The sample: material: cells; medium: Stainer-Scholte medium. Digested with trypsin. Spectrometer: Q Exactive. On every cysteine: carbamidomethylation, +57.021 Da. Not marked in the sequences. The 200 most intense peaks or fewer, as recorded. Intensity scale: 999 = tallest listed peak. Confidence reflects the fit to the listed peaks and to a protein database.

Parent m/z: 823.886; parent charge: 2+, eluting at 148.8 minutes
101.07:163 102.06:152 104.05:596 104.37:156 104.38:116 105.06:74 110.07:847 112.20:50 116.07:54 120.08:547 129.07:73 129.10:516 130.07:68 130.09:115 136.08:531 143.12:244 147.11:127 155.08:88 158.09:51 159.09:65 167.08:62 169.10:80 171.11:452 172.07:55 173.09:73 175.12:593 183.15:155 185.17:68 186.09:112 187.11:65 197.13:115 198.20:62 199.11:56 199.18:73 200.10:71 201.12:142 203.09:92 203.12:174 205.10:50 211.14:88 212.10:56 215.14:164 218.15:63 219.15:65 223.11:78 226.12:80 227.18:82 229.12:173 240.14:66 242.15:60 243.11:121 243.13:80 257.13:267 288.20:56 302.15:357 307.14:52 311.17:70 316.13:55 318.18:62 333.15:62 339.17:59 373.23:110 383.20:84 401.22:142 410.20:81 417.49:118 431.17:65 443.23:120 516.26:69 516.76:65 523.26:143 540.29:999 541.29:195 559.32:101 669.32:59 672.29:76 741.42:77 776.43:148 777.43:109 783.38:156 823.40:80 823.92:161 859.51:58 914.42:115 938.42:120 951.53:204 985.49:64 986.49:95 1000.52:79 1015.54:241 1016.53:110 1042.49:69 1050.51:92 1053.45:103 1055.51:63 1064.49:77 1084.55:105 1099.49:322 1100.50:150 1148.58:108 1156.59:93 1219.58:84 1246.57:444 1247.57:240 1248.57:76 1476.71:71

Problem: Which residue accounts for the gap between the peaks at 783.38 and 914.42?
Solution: Between the peaks lies a gap of 131.04, matching methionine (M), for which the residue mass is 131.04.

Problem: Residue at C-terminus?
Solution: Arginine, i.e. R.

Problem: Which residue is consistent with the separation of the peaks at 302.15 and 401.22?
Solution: Between the peaks lies a gap of 99.07, matching valine (V), for which the residue mass is 99.07.

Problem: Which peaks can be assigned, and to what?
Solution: Imm-Q at 101.07, Imm-E at 102.06, Imm-M at 104.05, Imm-M isotope at 105.06, Imm-F at 120.08, a2 at 143.12, y1-NH3 at 158.09, b2 at 171.11, y1 at 175.12, b3 at 302.15, a4 at 373.23, b4 at 401.22, internal GQMN at 431.17, y4 at 443.23, y5-NH3 at 523.26, y5 at 540.29, y5 isotope at 541.29, y7 at 783.38, y8 at 914.42, y10 at 1099.49, y10 isotope at 1100.50, y11 at 1246.57, y11 isotope at 1247.57, y11 2nd isotope at 1248.57

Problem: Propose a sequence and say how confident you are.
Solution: VAMVFGQMNEPPGNR
Probability correct: 90%

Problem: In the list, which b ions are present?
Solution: b2, b3 and b4.

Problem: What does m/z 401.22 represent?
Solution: m/z 401.22 corresponds to b4, i.e. the first 4 residues (VAMV), charge 1+.

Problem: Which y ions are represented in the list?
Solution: y1, y4, y5, y7, y8, y10 and y11.